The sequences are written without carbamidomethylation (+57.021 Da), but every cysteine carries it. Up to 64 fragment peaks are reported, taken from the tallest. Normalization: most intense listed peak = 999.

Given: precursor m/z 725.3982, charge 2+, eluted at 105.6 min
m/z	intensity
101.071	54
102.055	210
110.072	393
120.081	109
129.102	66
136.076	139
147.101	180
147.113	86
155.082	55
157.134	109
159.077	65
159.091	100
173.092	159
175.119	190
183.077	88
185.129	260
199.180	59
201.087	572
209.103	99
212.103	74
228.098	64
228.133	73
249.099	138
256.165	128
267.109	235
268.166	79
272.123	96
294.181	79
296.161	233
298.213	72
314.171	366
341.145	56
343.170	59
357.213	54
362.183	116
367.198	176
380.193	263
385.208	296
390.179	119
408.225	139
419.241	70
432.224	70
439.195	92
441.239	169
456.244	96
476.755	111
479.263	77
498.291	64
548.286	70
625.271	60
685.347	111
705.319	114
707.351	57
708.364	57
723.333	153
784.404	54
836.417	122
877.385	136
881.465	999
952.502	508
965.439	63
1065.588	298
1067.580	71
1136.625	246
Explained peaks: 175.119: y1; 419.241: y3; 548.286: y4; 685.347: y5; 881.465: y7; 441.239: y7^2; 952.502: y8; 476.755: y8^2; 1065.588: y9; 1136.625: y10; 201.087: b2; 314.171: b3; 385.208: b4; 498.291: b5; 183.077: b2-H2O; 296.161: b3-H2O; 367.198: b4-H2O; 102.055: a1; 173.092: a2; 357.213: a4; 157.134: internal-AL-CO; 185.129: internal-AL; 249.099: internal-HE-H2O; 256.165: internal-ALA; 267.109: internal-HE; 268.166: internal-APV; 298.213: internal-LAL; 362.183: internal-HEI-H2O; 380.193: internal-HEI; 479.263: internal-VHEI; 707.351: internal-PVHEIM; 110.072: imm H
Rank 1: EALALAPVHEIMR (99%)
Mods: none
Formula: C64H108N18O18S
Theoretical neutral mass: 1448.7810 Da
Precursor error: +0.6 ppm
Share of listed intensity explained: 71%
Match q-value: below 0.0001
Organism: Chlamydomonas reinhardtii

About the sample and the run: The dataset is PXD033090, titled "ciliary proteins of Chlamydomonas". Species: Chlamydomonas reinhardtii. Recorded for this sample: strain: 21gr (CC-1690, mt+); genotype: wild type; material: cilia. The sample was digested using trypsin. Data were collected with HCD fragmentation on Q Exactive HF.